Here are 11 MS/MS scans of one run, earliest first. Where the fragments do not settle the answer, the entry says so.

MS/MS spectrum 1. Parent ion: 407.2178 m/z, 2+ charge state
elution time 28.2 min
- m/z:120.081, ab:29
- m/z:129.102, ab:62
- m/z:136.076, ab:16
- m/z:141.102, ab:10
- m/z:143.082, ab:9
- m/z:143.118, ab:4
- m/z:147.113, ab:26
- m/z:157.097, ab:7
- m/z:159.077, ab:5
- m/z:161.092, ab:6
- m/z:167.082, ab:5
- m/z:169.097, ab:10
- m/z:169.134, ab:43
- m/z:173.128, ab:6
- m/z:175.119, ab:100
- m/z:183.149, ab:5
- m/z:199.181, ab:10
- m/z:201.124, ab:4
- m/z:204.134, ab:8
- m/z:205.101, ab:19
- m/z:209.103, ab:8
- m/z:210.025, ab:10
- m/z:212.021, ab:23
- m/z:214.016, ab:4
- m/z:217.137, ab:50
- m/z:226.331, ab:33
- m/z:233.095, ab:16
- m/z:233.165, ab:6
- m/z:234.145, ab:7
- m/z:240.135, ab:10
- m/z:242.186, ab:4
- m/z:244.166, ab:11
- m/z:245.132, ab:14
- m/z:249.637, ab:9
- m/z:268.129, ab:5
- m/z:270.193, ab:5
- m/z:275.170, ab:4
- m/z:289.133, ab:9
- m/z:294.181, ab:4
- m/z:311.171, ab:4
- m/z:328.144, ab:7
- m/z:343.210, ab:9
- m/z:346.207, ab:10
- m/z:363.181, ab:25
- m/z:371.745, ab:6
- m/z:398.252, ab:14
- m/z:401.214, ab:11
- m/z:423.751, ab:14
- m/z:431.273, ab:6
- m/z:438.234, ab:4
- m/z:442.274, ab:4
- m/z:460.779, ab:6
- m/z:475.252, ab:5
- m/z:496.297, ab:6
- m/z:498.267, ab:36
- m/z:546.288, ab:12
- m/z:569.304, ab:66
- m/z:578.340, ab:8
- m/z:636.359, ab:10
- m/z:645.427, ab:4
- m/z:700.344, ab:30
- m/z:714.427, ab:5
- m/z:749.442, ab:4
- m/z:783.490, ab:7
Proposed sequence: IMAPPER, probability 98%
Theoretical neutral mass: 812.4215 Da
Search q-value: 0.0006
Peak assignments:
y1 175.119
a2 217.137
b2 245.132
y4 2+ 249.637
y3 401.214
y4 498.267
y5 569.304
y6 700.344

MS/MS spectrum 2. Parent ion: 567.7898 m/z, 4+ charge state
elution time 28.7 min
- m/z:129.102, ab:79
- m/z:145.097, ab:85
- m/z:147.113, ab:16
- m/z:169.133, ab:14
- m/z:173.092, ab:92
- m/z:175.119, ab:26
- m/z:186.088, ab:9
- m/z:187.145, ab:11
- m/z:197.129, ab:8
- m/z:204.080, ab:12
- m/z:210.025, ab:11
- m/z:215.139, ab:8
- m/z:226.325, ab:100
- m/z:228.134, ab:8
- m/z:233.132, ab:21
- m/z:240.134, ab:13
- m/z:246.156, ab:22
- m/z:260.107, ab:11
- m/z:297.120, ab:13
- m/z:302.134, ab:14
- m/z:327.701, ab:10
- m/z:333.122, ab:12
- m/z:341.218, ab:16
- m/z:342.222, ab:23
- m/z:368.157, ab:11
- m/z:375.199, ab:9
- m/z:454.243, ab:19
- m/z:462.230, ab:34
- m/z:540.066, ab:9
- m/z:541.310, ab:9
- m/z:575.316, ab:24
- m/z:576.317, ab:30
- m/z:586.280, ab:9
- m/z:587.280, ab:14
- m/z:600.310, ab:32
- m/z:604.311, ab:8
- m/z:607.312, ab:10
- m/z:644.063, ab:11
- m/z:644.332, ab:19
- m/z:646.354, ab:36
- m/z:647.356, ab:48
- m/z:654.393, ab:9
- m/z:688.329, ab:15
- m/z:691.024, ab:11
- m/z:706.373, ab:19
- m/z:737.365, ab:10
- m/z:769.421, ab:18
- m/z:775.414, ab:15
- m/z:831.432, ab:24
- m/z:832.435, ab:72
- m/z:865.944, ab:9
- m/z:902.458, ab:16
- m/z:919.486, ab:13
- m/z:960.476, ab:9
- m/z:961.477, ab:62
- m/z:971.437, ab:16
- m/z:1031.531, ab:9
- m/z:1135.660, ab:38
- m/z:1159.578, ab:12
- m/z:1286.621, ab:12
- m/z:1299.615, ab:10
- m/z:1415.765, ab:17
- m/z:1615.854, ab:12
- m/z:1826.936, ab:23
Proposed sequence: RM(+15.99)ESSINHISQTVDIHKEK, probability 90%
Theoretical neutral mass: 2267.1328 Da
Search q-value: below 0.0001
Peak assignments:
y1-H2O 129.102
y1 147.113
y5 2+ 327.701
y4 541.310
b10 2+ 586.280
y5 654.393
y6 769.421
b8 971.437
b11 1299.615

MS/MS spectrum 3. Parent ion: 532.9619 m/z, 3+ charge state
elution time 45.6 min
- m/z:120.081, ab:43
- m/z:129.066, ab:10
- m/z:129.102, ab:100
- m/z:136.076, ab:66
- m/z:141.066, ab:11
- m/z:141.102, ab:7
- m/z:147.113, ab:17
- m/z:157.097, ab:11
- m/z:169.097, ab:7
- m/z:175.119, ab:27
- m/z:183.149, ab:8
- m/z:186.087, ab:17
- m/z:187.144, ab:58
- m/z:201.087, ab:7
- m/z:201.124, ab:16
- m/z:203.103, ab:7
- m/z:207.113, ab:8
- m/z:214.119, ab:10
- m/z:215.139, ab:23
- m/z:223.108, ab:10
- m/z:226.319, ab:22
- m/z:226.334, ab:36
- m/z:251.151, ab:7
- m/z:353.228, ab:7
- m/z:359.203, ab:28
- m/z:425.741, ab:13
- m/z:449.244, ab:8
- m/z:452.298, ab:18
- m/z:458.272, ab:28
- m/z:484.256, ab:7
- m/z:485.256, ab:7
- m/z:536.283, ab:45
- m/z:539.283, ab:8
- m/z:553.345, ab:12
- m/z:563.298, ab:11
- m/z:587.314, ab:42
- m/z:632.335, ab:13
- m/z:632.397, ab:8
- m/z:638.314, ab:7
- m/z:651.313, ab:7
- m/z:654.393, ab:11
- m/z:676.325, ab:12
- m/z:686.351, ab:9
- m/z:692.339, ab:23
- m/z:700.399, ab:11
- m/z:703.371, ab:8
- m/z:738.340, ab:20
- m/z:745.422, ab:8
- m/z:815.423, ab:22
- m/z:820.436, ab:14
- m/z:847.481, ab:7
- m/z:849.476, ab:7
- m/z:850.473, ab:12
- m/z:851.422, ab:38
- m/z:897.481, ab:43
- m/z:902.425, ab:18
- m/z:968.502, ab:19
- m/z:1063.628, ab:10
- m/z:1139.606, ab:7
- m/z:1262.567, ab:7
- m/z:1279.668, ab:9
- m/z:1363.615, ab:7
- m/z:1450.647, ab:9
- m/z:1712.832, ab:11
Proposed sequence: RPVVTTQDLEVPSR, probability 99%
Theoretical neutral mass: 1595.8631 Da
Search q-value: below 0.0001
Source protein: Microtubule-associated protein 1S (Map1s, P0C5W1)
Peak assignments:
y1 175.119
b3 353.228
y3 359.203
b8 2+ 449.244
b4 452.298
y4 458.272
b5 553.345
y5 587.314
b6 654.393
y6 700.399
b13-NH3 2+ 703.371
y7 815.423
b8 897.481
b10 1139.606
Probable second peptide in the scan: TLLSDPTYR, 2+, precursor 533.28. Ions: b2 215.139, y4 536.283, y5 651.313, y6 738.340, y7 851.422

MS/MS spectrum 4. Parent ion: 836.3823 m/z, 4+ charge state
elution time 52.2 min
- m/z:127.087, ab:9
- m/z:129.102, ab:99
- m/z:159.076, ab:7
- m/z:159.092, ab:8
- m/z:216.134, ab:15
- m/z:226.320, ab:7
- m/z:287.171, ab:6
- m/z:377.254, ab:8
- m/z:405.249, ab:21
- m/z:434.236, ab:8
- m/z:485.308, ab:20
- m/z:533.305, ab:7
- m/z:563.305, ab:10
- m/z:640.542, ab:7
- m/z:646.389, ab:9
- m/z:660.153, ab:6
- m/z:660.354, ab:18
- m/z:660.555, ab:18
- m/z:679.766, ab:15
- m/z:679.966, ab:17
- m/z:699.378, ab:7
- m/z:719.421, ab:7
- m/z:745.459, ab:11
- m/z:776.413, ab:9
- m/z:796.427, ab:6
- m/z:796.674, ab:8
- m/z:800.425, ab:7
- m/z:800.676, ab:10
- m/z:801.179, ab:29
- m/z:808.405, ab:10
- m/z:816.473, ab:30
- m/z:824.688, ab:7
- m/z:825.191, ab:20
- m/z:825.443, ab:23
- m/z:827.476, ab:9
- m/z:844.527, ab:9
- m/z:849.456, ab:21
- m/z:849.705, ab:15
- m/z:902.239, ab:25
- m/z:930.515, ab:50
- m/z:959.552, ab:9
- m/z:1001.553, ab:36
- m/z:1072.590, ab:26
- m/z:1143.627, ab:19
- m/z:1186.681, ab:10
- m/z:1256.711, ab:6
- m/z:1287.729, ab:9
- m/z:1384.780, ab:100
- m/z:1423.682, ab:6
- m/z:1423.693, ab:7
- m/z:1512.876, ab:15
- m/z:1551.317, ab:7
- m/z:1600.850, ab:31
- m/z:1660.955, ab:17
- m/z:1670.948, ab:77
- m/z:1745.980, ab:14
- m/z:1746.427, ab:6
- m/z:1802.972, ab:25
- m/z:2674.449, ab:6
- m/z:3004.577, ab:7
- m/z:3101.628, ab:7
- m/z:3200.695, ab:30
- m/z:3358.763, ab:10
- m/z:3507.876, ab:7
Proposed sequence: RYYVNTTTNETTWEC(+57.02)PSSSSGISASPGPHR, probability 60%
Peak assignments:
imm W 159.092
y5 563.305
y8 808.405
y15 1423.693

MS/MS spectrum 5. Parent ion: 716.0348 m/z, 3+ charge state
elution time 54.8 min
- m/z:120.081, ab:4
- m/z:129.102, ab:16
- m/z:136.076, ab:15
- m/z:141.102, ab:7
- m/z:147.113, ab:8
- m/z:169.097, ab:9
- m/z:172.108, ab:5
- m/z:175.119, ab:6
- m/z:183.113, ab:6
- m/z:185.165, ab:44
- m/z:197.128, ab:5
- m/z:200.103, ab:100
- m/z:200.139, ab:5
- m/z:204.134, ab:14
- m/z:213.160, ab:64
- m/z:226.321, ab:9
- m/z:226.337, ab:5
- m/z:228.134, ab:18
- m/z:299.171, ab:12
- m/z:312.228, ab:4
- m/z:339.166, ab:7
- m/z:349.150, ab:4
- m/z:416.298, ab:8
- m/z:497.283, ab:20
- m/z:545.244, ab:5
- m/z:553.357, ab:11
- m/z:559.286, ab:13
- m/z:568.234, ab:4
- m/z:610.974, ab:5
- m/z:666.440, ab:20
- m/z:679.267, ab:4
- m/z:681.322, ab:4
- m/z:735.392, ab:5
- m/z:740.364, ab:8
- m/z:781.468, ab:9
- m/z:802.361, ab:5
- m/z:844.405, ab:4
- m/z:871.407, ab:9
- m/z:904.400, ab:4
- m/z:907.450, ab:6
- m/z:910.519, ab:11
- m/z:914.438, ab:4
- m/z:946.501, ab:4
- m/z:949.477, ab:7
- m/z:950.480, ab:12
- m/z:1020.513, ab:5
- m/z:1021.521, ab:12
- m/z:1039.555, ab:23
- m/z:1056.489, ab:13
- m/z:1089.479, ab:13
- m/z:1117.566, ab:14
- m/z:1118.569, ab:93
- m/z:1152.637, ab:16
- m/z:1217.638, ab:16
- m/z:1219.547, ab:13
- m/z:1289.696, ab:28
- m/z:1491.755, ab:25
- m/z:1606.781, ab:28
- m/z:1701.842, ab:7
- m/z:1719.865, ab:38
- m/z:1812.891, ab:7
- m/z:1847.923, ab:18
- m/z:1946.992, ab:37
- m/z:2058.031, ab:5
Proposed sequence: AQVQLDSDHLEEDIHRLK, probability 99%
Theoretical neutral mass: 2145.0814 Da
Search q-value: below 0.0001
Source protein: Neurofilament medium polypeptide (Nefm, P12839)
Peak assignments:
y1-H2O 129.102
y1 147.113
a2 172.108
b2 200.103
y3-NH3 2+ 200.139
int. QV 228.134
b3 299.171
y3 416.298
y4 553.357
y5 666.440
y6 781.468
y8 1039.555
y9 1152.637
y10 1289.696
y12 1491.755
y13 1606.781
y14-H2O 1701.842
y14 1719.865
y15 1847.923
y16 1946.992
y17-NH3 2058.031
Probable second peptide in the scan: LVVPASQC(+57.02)GSLIGK, 2+, precursor 714.90. Ions: y2 204.134, b2 213.160, b3 312.228, y9 949.477, y10 1020.513, y11 1117.566

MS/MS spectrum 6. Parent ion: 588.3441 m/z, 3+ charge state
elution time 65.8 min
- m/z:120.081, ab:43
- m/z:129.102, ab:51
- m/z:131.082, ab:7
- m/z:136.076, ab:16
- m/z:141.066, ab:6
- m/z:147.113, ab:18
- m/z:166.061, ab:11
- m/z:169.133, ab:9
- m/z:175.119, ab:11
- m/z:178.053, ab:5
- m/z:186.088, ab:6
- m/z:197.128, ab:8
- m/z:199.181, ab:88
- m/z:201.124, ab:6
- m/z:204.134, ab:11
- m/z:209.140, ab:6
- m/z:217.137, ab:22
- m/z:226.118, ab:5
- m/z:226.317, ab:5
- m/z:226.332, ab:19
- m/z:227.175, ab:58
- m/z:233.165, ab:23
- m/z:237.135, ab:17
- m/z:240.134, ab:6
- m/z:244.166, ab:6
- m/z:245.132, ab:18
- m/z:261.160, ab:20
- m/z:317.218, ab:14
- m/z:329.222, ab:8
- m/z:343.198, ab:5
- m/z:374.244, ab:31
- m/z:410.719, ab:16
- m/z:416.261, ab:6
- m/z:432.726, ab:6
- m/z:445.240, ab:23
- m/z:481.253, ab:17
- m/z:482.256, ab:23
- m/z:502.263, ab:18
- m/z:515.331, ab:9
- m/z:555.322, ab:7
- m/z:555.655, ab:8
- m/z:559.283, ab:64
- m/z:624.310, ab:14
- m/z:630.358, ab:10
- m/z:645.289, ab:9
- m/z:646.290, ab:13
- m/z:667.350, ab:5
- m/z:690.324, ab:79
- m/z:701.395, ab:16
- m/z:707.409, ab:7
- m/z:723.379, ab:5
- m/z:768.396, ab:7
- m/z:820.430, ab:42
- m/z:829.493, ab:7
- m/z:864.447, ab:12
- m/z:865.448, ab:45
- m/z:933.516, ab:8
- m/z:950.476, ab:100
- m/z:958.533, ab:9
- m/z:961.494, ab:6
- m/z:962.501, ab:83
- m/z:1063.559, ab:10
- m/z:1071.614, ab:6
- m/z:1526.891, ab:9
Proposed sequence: VHLTQLLEKADVIAGR, probability 90%
Theoretical neutral mass: 1762.0101 Da
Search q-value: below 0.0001
Peak assignments:
y1 175.119
a2 209.140
b2 237.135
y4 416.261
y5 515.331
y15 3+ 555.322
y15 3+ iso1 555.655
y6 630.358
y7 701.395
y13 2+ 707.409
y8 829.493
y9 958.533
y10 1071.614
y14 1526.891
Probable second peptide in the scan: IIFLMGGPGSGK, 2+, precursor 588.83. Ions: y1 147.113, y2 204.134, b2 227.175, b3 374.244, y5 445.240, y6 502.263, y7 559.283, y8 690.324, y10 950.476, y11 1063.559

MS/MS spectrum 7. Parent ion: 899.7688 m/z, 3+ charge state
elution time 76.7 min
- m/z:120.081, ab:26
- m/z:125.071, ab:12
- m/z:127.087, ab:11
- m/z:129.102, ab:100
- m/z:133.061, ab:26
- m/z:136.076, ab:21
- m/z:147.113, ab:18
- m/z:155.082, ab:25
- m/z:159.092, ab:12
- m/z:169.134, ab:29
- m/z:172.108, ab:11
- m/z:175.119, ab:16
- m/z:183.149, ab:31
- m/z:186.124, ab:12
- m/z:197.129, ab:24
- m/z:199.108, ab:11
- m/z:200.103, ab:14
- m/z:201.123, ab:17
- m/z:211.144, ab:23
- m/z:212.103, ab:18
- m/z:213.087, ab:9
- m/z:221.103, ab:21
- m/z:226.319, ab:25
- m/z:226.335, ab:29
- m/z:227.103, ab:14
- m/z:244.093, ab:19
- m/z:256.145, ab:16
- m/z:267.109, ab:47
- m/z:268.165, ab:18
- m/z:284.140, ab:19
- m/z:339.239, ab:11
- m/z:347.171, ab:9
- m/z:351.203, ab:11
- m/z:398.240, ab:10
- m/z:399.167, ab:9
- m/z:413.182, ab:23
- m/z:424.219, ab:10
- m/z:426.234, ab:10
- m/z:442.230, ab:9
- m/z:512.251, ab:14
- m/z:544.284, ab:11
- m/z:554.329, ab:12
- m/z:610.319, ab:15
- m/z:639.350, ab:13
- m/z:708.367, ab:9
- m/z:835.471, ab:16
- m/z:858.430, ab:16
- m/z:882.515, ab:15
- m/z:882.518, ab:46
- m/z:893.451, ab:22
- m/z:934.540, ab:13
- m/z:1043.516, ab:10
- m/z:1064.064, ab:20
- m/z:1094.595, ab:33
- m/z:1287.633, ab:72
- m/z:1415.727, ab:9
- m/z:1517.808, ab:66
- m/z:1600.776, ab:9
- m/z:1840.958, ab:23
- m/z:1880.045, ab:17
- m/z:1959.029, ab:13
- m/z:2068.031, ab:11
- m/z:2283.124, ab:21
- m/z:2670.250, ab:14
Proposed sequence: QAFSMYEPGSALKPFGGAPGDELATR, probability 90%
Theoretical neutral mass: 2696.2905 Da
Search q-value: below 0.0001
Source protein: ARF GTPase-activating protein GIT1 (Git1, Q9Z272)
Peak assignments:
imm F 120.081
imm Y 136.076
a2 172.108
y1 175.119
b2 200.103
b3 347.171
y14 2+ 708.367
y8 858.430
y11 1043.516
y13 1287.633
y14 1415.727
y19 1840.958

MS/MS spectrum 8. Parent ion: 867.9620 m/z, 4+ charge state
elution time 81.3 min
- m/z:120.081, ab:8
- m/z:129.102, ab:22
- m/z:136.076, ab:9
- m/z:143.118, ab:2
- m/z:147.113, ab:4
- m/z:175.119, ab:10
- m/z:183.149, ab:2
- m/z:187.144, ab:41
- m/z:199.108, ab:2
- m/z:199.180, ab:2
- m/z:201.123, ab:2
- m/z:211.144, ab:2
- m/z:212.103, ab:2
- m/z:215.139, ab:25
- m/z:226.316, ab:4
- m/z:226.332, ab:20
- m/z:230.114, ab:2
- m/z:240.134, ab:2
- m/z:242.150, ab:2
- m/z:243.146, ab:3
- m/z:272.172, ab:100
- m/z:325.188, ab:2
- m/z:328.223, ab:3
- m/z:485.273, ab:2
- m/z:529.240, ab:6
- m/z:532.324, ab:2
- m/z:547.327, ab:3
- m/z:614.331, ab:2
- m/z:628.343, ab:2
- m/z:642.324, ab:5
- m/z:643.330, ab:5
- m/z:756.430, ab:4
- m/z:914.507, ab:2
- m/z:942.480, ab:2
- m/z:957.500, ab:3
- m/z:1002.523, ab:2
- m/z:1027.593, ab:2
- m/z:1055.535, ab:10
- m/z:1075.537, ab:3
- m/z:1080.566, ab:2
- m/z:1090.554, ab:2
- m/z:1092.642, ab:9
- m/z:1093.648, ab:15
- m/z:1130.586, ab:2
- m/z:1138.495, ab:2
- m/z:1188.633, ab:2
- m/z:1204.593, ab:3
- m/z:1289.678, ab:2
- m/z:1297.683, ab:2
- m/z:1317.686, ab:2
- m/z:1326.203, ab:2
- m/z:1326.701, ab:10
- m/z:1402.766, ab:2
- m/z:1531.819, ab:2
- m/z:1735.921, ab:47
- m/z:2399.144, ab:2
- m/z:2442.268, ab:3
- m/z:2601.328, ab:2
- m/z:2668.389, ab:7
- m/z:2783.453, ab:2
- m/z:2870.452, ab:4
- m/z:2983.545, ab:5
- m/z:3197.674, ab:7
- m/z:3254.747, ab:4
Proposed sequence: TLLSDPTYRELIEQLQNKPSDLGTKLQDPR, probability 90%
Theoretical neutral mass: 3467.8260 Da
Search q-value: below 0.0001
Source protein: Stress-induced-phosphoprotein 1 (Stip1, O35814)
Peak assignments:
imm Y 136.076
y1 175.119
a2 187.144
int. PT 199.108
int. LS 201.123
b2 215.139
int. QL 242.150
int. NK 243.146
y2 272.172
b3 328.223
int. KLQD 485.273
y5 628.343
y6 756.430
y8 914.507
y9 1027.593
b11 1289.678
b23-H2O 2+ 1297.683
y12 1326.701
b12 1402.766
b13 1531.819
b21 2442.268
b28 3197.674

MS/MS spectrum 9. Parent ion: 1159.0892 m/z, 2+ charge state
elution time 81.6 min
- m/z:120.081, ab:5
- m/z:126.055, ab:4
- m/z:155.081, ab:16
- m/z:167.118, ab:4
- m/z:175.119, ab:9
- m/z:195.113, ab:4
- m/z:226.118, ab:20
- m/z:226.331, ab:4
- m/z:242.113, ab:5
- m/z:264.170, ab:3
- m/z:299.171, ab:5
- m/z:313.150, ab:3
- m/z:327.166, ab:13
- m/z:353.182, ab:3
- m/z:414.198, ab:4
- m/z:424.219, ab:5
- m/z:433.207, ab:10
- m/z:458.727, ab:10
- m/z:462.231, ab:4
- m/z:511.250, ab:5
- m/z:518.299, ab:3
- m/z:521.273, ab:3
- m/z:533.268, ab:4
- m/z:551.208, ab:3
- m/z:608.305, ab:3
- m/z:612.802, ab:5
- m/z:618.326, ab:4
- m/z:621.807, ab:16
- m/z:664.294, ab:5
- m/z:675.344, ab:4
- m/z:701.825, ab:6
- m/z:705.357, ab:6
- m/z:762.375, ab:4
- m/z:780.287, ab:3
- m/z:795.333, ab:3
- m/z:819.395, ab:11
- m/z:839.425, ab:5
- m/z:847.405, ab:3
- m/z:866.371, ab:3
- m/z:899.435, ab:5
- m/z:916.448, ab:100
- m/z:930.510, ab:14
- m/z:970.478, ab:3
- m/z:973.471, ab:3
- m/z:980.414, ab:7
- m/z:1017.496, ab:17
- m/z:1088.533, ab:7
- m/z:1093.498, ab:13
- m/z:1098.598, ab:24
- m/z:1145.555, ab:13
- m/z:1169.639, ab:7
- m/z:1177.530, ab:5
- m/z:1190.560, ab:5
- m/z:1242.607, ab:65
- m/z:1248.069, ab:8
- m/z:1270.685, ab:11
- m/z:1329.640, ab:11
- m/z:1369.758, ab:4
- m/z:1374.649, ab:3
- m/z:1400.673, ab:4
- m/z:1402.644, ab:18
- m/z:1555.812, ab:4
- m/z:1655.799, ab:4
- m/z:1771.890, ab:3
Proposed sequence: LGFDISEGEVTAPAPATC(+57.02)QILK, probability 90%
Theoretical neutral mass: 2316.1671 Da
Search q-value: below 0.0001
Peak assignments:
imm F 120.081
b4 433.207
b7 762.375
b8 819.395
y8 930.510
y10 1098.598
y11 1169.639
y12 1270.685
y13 1369.758
y15 1555.812
y17 1771.890

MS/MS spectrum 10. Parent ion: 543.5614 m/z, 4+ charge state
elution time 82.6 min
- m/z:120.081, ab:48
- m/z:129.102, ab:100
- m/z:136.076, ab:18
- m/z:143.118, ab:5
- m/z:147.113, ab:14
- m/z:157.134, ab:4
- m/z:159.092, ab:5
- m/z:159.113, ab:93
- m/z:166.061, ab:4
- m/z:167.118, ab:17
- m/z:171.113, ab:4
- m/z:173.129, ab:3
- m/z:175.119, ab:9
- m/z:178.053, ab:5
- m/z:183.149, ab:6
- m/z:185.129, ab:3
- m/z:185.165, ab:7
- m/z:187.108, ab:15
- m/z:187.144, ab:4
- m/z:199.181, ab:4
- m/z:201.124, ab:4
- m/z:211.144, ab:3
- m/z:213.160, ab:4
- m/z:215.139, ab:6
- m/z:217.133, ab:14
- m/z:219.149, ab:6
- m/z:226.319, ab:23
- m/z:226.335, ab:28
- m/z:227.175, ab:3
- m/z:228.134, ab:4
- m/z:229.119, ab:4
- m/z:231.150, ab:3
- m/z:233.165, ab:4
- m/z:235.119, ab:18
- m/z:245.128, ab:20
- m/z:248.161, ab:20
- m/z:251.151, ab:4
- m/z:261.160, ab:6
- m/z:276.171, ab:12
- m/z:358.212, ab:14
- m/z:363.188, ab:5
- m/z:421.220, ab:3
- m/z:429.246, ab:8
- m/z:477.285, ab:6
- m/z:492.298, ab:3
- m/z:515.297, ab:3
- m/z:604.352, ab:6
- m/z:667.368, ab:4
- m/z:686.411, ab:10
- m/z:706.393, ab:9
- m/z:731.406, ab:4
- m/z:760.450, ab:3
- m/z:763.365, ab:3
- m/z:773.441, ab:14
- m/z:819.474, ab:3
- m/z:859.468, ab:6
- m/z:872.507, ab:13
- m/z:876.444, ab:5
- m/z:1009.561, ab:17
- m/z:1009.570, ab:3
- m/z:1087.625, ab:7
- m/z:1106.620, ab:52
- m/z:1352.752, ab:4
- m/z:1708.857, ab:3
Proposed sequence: SVFKPFIFVPHVSPLLDTK, probability 99%
Theoretical neutral mass: 2170.2190 Da
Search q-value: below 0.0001
Source protein: Secernin 3 (Scrn3, A0A0G2K189)
Peak assignments:
imm F 120.081
y1-H2O 129.102
y1 147.113
a2 159.113
b2 187.108
y2 248.161
int. PFI 358.212
y3 363.188
int. PHVS 421.220
int. PFIFV 604.352
y6 686.411
b6 706.393
y7 773.441
b7 819.474
y8 872.507
y9 1009.570
y10 1106.620
y12 1352.752

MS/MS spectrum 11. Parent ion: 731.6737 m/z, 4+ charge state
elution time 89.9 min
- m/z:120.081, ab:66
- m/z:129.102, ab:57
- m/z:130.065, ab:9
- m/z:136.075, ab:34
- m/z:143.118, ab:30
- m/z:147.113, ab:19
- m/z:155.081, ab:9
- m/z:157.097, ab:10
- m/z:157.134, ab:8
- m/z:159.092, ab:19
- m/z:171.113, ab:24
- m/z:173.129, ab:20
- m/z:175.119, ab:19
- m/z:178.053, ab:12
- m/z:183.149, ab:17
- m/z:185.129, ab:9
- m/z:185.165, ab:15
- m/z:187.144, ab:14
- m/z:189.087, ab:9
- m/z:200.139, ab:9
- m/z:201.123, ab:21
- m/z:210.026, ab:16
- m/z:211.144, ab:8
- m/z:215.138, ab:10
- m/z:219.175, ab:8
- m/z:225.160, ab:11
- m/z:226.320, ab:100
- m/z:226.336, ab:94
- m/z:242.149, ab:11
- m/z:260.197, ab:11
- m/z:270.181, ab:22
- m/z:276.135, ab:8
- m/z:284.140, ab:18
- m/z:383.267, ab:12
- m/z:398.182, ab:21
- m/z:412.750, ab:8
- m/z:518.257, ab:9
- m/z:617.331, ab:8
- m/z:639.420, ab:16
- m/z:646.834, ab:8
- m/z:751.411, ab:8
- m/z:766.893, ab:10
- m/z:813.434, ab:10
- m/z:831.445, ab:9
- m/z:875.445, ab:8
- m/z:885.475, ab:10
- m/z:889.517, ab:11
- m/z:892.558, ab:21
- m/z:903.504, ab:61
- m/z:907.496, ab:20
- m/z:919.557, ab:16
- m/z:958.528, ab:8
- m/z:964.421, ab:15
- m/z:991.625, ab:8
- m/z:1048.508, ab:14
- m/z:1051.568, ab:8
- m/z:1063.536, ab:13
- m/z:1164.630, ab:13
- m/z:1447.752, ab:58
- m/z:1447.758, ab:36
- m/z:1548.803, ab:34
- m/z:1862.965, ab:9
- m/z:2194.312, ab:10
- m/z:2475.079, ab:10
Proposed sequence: GLVLKQPVGVASIITPWNFPSAMITRK, probability 90%
Theoretical neutral mass: 2922.6517 Da
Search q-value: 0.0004
Source protein: Succinate-semialdehyde dehydrogenase, mitochondrial (Aldh5a1, P51650)
Peak assignments:
imm F 120.081
y1-H2O 129.102
a2 143.118
y1 147.113
imm W 159.092
b2 171.113
b3 270.181
b4 383.267
int. PWN 398.182
b6 639.420
y14 2+ 831.445
b9 892.558
y8 903.504
b10 991.625
y10 1164.630
y12 1447.752
y13 1548.803

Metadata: Origin (species): Rattus norvegicus. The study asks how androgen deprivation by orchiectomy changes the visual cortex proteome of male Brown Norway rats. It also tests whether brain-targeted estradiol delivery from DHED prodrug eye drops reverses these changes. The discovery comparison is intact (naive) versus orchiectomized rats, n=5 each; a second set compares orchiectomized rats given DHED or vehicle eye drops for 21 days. Recorded for this sample: strain: Brown Norway; material: visual cortex; treatment: orchiectomy. The proteins underwent trypsin digestion. Instrument | Orbitrap Exploris 480.